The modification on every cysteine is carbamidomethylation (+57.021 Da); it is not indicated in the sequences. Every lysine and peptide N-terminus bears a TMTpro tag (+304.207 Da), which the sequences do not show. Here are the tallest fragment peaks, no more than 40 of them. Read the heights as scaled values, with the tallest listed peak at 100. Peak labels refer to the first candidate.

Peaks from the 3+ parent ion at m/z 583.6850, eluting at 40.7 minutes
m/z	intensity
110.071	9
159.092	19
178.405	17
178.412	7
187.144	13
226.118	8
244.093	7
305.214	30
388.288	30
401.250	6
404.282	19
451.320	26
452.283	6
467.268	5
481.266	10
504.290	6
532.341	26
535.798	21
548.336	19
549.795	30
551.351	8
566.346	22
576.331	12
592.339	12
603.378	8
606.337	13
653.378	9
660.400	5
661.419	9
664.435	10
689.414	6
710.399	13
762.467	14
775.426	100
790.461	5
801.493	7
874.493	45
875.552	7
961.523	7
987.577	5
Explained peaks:
- 451.320: y1
- 548.336: y2
- 661.419: y3
- 762.467: y4
- 875.552: y5
- 404.282: b1
- 532.341: b2
- 603.378: b3
- 660.400: b4
- 775.426: b5
- 874.493: b6
- 987.577: b7
- 244.093: int. AGD
- 305.214: cleaved tag
Candidates, best first: {"VQAGDVITID[Dehydrated]K": 0.65, "VQAGDVIT[Dehydrated]IDK": 0.20}
These differ only in where the modification sits.
From protein: RuvB-like 2 (RUVBL2, Q9Y230); Neutral mass: 1748.033 Da

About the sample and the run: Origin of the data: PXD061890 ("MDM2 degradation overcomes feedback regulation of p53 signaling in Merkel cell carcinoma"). Species of origin: Homo sapiens. Peptides were generated by digestion with trypsin. Fragmentation by HCD; spectra measured on Orbitrap Fusion Lumos.